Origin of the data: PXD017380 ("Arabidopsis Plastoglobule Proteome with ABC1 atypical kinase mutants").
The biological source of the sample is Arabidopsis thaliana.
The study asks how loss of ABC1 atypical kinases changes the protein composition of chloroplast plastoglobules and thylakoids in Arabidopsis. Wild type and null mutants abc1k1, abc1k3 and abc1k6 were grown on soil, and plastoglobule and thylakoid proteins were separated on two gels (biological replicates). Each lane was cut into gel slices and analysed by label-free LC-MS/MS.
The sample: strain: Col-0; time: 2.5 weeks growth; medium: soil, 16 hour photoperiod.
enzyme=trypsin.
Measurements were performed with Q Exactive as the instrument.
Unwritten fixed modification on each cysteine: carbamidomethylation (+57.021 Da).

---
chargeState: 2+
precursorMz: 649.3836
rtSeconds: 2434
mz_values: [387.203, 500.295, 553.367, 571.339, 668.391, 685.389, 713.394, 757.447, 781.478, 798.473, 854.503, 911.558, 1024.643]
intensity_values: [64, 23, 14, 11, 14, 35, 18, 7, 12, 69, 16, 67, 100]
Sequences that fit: {"LCLLLNVIDPK": "99%"}
Modifications: only the fixed ones
Formula: C59H104N14O16S
Calculated mass: 1296.7475 Da
Mass error: +3.9 ppm
Explained intensity: 80%
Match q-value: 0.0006
Residues whose order the peaks leave open: L1-C2, N6-K11
Identified fragments: b3 at 387.20, b4 at 500.30, y6 at 685.39, y7 at 798.47, y8 at 911.56, y9 at 1024.64